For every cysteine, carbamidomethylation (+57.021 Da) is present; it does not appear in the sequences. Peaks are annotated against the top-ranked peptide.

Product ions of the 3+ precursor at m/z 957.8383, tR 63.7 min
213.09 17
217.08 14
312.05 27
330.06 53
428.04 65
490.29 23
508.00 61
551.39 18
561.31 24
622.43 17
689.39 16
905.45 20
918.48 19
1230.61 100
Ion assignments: 490.29 -> y4 | 905.45 -> y8 | 1230.61 -> y11 +PDL | 561.31 -> b5 | 689.39 -> b6 +K | 918.48 -> b18-H2O 2+ | 213.09 -> int PD
Match: YGLNIKPVILAADGSEPDLSEQALTEK
Probability correct: 0.60
Alternative assignments: none of these (0.40)

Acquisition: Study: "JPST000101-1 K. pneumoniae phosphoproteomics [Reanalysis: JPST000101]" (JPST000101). Sample species: Klebsiella pneumoniae. Sample conditions: extract: phosphopeptide enrichment. Cleavage enzyme: trypsin. Data were collected on TripleTOF 5600.